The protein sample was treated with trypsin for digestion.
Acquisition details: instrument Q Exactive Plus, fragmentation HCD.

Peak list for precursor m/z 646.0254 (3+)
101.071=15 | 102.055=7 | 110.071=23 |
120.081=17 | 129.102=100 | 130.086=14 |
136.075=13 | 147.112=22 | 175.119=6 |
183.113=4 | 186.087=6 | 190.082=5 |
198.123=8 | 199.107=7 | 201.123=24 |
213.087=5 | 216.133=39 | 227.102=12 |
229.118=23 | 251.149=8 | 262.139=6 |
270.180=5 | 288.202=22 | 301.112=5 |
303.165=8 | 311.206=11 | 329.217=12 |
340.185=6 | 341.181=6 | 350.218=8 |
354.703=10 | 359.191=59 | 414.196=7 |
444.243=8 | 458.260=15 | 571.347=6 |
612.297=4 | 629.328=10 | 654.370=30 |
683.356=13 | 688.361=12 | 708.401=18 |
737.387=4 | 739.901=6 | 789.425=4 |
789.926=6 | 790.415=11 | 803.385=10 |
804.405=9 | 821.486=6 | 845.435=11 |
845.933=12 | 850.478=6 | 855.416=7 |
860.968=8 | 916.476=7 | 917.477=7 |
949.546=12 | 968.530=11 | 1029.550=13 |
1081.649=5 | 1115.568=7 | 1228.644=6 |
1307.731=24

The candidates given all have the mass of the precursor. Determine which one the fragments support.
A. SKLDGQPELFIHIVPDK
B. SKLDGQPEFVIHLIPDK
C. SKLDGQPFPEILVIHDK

SKLDGQPELFIHIVPDK, option A. b and y ions matched in the spectrum: 20 for A, 13 for B and 9 for C.

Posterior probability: 99%
Peaks accounted for: 101.07 [imm Q], 102.06 [imm E], 110.07 [imm H], 120.08 [imm F], 129.10 [y1-H2O], 130.09 [y1-NH3], 147.11 [y1], 186.09 [internal GQ], 198.12 [b2-H2O], 199.11 [b2-NH3], 201.12 [internal LD-CO], 213.09 [internal PD], 216.13 [b2], 227.10 [internal PE], 229.12 [internal LD], 251.15 [internal IH], 262.14 [y2], 301.11 [internal DGQ], 311.21 [b3-H2O], 329.22 [b3], 340.19 [internal PEL], 341.18 [y3-H2O], 350.22 [internal HIV], 354.70 [y6(2+)], 359.19 [y3], 414.20 [internal LDGQ], 444.24 [b4], 458.26 [y4], 571.35 [y5], 612.30 [b6-NH3], 629.33 [b6], 654.37 [y11(2+)], 683.36 [b12(2+)], 708.40 [y6], 739.90 [b13(2+)], 821.49 [y7], 855.42 [b8], 860.97 [y15(2+)], 968.53 [prec(2+)], 1115.57 [b10], 1228.64 [b11], 1307.73 [y11]